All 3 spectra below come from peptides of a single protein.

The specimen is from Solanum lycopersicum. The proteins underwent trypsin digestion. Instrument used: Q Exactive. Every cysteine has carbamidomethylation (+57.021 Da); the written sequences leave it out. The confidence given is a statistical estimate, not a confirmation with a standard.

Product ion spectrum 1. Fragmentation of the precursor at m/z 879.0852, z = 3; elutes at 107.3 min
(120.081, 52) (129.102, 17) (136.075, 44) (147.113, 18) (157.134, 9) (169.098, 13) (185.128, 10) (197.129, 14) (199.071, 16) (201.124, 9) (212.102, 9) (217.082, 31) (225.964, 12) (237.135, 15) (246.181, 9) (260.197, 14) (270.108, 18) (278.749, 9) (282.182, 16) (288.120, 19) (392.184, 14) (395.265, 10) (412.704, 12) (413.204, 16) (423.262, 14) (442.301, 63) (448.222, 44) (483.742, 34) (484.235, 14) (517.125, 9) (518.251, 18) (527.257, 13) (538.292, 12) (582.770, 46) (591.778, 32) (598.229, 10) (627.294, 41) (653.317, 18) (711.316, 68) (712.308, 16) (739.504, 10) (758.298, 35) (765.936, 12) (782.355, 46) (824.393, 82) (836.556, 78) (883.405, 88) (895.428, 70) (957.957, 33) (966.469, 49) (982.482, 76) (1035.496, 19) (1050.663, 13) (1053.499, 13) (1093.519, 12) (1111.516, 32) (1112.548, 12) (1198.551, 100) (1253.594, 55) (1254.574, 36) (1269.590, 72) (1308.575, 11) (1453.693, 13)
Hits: {"VHDDMLLAASEALASEVTEDDYLK": "99%"}
Peak labels:
m/z 129.102: y1-H2O
m/z 136.075: Y immonium
m/z 147.113: y1
m/z 157.134: internal-LA-CO
m/z 185.128: internal-LA
m/z 199.071: internal-SE-H2O
m/z 201.124: internal-VT
m/z 217.082: internal-SE
m/z 237.135: b2
m/z 260.197: y2
m/z 270.108: internal-ASE-H2O
m/z 288.120: internal-ASE
m/z 392.184: internal-DYL
m/z 412.704: b7++
m/z 423.262: y3
m/z 448.222: b8++
m/z 483.742: b9++
m/z 518.251: b10-H2O++
m/z 527.257: b10++
m/z 538.292: y4
m/z 582.770: b11-H2O++
m/z 591.778: b11++
m/z 598.229: b5
m/z 627.294: b12++
m/z 653.317: y5
m/z 711.316: b6
m/z 782.355: y6
m/z 824.393: b7
m/z 883.405: y7
m/z 895.428: b8
m/z 966.469: b9
m/z 982.482: y8
m/z 1035.496: b10-H2O
m/z 1053.499: b10
m/z 1093.519: y9-H2O
m/z 1111.516: y9
m/z 1198.551: y10
m/z 1253.594: b12
m/z 1269.590: y11
m/z 1453.693: y13

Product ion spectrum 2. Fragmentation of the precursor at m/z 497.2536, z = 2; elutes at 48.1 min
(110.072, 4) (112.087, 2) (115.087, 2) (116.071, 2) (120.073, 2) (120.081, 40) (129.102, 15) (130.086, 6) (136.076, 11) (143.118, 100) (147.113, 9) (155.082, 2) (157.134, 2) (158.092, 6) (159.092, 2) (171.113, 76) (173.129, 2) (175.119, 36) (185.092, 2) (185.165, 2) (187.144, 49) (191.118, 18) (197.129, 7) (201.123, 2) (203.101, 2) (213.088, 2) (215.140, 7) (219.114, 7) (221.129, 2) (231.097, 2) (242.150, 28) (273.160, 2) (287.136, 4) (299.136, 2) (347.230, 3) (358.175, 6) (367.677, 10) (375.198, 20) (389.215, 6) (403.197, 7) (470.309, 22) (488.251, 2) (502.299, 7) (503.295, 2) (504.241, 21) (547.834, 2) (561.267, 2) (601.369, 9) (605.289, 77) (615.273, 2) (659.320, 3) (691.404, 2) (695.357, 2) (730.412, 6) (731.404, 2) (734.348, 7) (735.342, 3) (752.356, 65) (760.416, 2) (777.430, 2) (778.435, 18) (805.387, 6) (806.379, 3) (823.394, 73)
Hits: {"GLAFTEAER": "99%"}
Peak labels:
m/z 112.087: R-NH3 immonium
m/z 120.081: F immonium
m/z 143.118: a2
m/z 158.092: y1-NH3
m/z 171.113: b2
m/z 175.119: y1
m/z 191.118: internal-AF-CO
m/z 203.101: internal-TE-CO
m/z 213.088: internal-TE-H2O
m/z 219.114: internal-AF
m/z 231.097: internal-TE
m/z 242.150: b3
m/z 287.136: y2-NH3
m/z 358.175: y3-NH3
m/z 367.677: y6-H2O++
m/z 375.198: y3
m/z 389.215: b4
m/z 403.197: y7-H2O++
m/z 488.251: precursor-H2O++
m/z 504.241: y4
m/z 605.289: y5
m/z 734.348: y6-H2O
m/z 752.356: y6
m/z 805.387: y7-H2O
m/z 823.394: y7

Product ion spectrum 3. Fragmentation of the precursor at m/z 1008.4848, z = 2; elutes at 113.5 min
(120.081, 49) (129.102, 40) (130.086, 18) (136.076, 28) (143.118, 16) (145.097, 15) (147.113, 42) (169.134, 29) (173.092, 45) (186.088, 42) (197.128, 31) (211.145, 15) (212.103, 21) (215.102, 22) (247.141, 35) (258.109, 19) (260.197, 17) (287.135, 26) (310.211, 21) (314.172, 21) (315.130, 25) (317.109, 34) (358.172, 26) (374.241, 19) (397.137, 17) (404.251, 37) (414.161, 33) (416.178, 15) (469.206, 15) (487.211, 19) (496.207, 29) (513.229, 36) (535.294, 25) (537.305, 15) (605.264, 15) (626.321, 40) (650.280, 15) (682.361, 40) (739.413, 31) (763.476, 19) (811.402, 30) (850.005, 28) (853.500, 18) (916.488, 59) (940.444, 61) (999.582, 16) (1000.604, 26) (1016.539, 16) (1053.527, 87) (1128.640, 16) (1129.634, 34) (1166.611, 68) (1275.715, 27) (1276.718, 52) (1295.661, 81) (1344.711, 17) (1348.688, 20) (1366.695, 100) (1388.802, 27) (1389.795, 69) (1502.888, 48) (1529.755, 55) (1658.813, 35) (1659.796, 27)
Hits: {"ATGQEYAELLEEFMSAVK": "99%"}
Peak labels:
m/z 120.081: F immonium
m/z 129.102: y1-H2O
m/z 130.086: y1-NH3
m/z 136.076: Y immonium
m/z 145.097: a2
m/z 147.113: y1
m/z 173.092: b2
m/z 186.088: internal-GQ
m/z 212.103: b3-H2O
m/z 258.109: internal-QE
m/z 287.135: internal-TGQ
m/z 314.172: internal-AEL
m/z 315.130: internal-GQE
m/z 358.172: b4
m/z 404.251: y4
m/z 416.178: internal-TGQE
m/z 469.206: b5-H2O
m/z 487.211: b5
m/z 535.294: y5
m/z 650.280: b6
m/z 682.361: y6
m/z 811.402: y7
m/z 940.444: y8
m/z 1053.527: y9
m/z 1166.611: y10
m/z 1295.661: y11
m/z 1348.688: y12-H2O
m/z 1366.695: y12
m/z 1529.755: y13
m/z 1658.813: y14

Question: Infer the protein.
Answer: Malic enzyme (LOC101249193, A0A3Q7IK00).

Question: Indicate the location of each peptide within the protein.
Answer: GLAFTEAER (64-72), ATGQEYAELLEEFMSAVK (253-270), VHDDMLLAASEALASEVTEDDYLK (511-534).

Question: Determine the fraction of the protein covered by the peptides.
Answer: 9% of the protein: 51 of 591 residues.